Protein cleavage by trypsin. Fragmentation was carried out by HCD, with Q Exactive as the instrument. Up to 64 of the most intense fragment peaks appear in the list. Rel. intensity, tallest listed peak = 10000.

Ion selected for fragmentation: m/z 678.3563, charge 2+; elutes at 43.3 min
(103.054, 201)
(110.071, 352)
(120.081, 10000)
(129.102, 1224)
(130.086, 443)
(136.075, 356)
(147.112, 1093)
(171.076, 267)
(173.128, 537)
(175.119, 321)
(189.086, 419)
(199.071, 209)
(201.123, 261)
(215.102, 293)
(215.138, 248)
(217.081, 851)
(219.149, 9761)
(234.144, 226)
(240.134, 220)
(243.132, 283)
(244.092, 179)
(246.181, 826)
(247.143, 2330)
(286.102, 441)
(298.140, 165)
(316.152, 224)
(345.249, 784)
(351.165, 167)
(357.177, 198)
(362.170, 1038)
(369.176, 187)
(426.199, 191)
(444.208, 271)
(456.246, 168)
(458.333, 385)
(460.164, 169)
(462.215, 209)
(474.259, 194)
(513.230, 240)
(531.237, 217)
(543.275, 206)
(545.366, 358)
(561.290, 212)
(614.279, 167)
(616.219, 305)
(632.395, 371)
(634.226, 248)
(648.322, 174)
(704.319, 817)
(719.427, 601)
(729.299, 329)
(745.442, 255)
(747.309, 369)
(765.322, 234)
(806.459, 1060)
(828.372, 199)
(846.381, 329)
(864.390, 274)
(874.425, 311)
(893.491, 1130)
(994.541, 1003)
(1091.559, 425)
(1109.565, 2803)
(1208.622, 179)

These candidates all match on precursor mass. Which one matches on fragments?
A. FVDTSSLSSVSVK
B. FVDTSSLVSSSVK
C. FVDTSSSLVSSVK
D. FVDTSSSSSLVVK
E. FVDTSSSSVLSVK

Choice D, FVDTSSSSSLVVK. Matched b and y ion counts: 10 for A, 10 for B, 11 for C, 14 for D and 12 for E.

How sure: 0.99
Fragment ions:
y1 147.112
y2 246.181
y3 345.249
y4 458.333
y5 545.366
y6 632.395
y7 719.427
y8 806.459
y9 893.491
y10 994.541
y11 1109.565
y12 1208.622
b2 247.143
b3 362.170
y1-H2O 129.102
y1-NH3 130.086
y11-H2O 1091.559
a2 219.149
TS-H2O internal 171.076
SL-CO internal 173.128
TS internal 189.086
DT-H2O internal 199.071
SL internal 201.123
VD internal 215.102
DT internal 217.081
VDT-H2O internal 298.140
VDT internal 316.152
immonium F 120.081